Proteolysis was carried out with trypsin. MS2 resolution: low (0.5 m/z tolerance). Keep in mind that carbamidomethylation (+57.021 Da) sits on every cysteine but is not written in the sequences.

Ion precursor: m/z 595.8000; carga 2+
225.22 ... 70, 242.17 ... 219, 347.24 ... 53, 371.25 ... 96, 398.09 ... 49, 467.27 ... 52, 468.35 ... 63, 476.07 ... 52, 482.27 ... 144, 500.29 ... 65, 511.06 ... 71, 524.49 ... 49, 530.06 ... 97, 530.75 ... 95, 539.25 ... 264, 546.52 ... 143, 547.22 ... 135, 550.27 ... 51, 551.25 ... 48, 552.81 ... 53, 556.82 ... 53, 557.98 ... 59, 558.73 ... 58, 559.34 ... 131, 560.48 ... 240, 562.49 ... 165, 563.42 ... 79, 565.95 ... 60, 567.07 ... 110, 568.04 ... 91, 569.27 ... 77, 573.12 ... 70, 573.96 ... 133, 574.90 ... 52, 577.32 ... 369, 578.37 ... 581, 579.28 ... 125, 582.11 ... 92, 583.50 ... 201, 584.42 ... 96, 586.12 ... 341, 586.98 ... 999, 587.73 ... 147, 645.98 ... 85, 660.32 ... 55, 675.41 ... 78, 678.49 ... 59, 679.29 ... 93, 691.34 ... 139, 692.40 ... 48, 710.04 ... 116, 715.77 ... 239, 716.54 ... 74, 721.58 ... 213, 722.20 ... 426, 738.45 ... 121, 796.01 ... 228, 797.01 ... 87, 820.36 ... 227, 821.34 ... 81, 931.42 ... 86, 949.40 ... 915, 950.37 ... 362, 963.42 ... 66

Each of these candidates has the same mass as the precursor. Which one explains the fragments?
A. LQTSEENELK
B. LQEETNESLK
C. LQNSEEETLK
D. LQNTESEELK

Answer: B

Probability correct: 99%
What each peak is: b2-NH3 225.22 | b2 242.17 | y3 347.24 | b3 371.25 | b4-H2O 482.27 | b4 500.29 | y9^2+ 539.25 | precursor-H2O^2+ 586.98 | y6 691.34 | y6 13C 692.40 | y7 820.36 | y7 13C 821.34 | b8 931.42 | y8 949.40 | y8 13C 950.37